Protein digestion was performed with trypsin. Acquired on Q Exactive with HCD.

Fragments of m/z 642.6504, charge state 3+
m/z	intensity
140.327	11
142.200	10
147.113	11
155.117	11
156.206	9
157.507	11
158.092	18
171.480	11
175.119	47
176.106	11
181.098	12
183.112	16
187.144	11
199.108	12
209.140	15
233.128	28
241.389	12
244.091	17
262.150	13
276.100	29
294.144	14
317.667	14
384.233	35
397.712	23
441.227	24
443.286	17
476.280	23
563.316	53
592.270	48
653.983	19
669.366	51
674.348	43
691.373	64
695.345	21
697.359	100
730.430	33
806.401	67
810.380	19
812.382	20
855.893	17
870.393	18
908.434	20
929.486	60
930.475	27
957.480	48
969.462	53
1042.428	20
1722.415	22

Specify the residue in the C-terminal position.
Arginine (R)

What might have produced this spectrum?
VQRPSEPYYDQSTLSR
Conf.: 99%

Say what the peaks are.
175.119 y1 | 262.150 y2 | 476.280 y4 | 563.316 y5 | 691.373 y6 | 806.401 y7 | 969.462 y8 | 384.233 b3 | 697.359 b6 | 397.712 b7²⁺ | 957.480 b8 | 158.092 y1-NH3 | 674.348 y6-NH3 | 669.366 a6 | 929.486 a8 | 244.091 int. DQ

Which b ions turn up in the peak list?
b3, b6, b7 and b8.

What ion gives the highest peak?
That's b6 at m/z 697.359, in other words the first 6 residues (VQRPSE), charge 1+.

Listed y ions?
y1, y2, y4, y5, y6, y7 and y8.